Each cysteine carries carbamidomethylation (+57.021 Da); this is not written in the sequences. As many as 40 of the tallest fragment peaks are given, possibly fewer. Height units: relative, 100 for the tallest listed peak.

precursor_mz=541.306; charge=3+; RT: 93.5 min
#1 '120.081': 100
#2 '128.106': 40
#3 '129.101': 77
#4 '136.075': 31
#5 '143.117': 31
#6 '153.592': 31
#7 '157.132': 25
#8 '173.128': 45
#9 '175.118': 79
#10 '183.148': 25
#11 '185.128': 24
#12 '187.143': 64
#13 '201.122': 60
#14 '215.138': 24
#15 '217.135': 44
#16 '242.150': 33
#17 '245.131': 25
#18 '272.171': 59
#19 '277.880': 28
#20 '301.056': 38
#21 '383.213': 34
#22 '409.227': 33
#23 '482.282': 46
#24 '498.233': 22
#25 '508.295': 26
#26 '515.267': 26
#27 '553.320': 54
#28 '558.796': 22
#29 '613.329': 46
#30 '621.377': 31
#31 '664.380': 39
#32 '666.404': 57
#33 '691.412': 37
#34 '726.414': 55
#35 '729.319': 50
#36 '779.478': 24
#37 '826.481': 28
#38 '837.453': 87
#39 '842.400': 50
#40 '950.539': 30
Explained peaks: 837.453 -> y7 | 175.118 -> y1 | 201.122 -> b2 | 272.171 -> y2 | 173.128 -> a2 | 409.227 -> y3 | 242.150 -> internal LAG | 621.377 -> y5 | 950.539 -> y8 | 508.295 -> y4
Candidates: {"VTMLAGVISELVHPR": "very strong, 99%"}
Matched intensity: 29%
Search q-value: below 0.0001
Source protein: Glycine--tRNA ligase beta subunit (glyS, A0A0K2GG37)
Protein's organism: Nitrospira moscoviensis
Precursor neutral mass: 1620.896 Da
Order not fixed by the main ion series: V1-T2, M3-V7, S9-E10

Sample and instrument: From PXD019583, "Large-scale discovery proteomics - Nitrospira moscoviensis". The sample was obtained from Nitrospira moscoviensis. Conditions of this sample: run type: fraction series; strain: M-1; genome: NZ_CP011801.1; material: cells; medium: NOB mineral salts medium with nitrite; setting: membrane bioreactor, steady state; extract: soluble protein fraction, high pH reversed-phase fractionated; fraction: high pH fraction 8. Enzyme: trypsin. Spectra were acquired on Q Exactive.